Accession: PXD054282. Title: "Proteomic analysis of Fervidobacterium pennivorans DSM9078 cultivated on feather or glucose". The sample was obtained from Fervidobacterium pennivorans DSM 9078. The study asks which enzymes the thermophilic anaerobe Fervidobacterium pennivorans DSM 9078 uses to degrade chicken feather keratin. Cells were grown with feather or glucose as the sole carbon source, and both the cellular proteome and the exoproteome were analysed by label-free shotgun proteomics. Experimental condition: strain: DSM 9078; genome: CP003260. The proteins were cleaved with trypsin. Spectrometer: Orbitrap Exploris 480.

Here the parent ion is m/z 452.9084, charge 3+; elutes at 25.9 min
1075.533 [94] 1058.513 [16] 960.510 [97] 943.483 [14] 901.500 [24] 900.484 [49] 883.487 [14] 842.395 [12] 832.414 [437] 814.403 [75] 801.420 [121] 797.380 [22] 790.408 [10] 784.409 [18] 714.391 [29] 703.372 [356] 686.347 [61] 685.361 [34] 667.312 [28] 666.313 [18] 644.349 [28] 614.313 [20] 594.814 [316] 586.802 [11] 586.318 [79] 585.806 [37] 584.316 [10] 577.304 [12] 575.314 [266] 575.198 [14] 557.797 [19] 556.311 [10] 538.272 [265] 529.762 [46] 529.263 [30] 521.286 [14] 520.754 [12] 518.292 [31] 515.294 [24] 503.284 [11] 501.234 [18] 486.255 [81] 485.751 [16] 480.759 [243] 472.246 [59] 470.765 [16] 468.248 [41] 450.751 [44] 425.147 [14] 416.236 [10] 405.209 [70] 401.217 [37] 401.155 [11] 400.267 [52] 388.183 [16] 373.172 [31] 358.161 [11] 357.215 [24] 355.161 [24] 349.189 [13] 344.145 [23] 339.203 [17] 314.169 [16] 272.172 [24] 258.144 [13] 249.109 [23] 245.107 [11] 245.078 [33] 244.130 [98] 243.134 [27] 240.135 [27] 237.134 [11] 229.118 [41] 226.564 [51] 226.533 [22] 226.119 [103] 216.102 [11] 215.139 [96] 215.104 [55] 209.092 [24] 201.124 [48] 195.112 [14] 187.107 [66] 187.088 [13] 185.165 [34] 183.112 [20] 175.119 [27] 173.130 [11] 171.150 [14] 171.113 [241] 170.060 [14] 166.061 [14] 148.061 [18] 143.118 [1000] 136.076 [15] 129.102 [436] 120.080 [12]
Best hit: LEDVVSQADKPR
Assignment confidence: 90%
PTMs: none | Monoisotopic mass: 1355.7045 Da | Precursor mass error: -0.8 ppm | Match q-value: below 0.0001 | Source protein: Large ribosomal subunit protein bL35 (rpmI, H9UA50) | Protein positions: 48-59 | Neutral mass: 1355.703 Da | Order taken from the database: L1-E2, Q7-A8
Explained peaks: 175.119 is y1 +R, 272.172 is y2 +P, 400.267 is y3 +K, 515.294 is y4 +D, 714.391 is y6 +QA, 801.420 is y7 +S, 401.217 is y7^2, 900.484 is y8 +V, 450.751 is y8^2, 557.797 is y10^2 +DV, 243.134 is b2 +LE, 358.161 is b3 +D, 349.189 is y6-NH3^2, 215.139 is a2